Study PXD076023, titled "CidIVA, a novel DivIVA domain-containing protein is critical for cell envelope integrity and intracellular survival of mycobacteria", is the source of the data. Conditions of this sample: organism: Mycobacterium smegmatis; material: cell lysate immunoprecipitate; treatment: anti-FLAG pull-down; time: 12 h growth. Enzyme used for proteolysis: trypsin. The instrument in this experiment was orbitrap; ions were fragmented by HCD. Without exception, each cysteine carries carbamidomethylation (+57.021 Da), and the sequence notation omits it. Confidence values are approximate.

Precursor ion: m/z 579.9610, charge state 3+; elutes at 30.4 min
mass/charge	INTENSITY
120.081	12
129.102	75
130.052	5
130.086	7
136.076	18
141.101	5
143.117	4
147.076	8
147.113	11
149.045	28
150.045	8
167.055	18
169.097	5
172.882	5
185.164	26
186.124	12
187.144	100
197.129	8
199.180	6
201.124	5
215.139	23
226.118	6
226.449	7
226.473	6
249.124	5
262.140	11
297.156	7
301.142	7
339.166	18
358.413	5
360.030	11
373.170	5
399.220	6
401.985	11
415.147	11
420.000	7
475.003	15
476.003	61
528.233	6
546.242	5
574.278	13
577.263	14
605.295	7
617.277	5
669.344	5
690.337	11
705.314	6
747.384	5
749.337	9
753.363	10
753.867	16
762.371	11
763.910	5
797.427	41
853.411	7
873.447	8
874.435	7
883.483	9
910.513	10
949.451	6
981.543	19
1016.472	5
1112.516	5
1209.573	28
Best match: TIEGKPSATYLWEDK (confidence 99%)
Modified residues: none; Molecular formula: C79H120N18O26; Calculated monoisotopic mass: 1736.8621 Da; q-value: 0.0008; Observed mass: 1736.861 Da; Residues the ladder does not order: T1-I2, E3-G4, S7-T9, W12-E13
Fragment annotation:
- y(1)-H2O, 129.102
- y(1)-NH3, 130.086
- immonium Y, 136.076
- y(1), 147.113
- a(2), 187.144
- b(2)-H2O, 197.129
- b(2), 215.139
- y(2), 262.140
- y(3)-H2O, 373.170
- y(4), 577.263
- y(10)²⁺, 605.295
- y(11)²⁺, 669.344
- y(5), 690.337
- y(13)-H2O²⁺, 753.363
- y(13)-NH3²⁺, 753.867
- y(13)²⁺, 762.371
- y(6), 853.411
- y(9), 1112.516
- y(10), 1209.573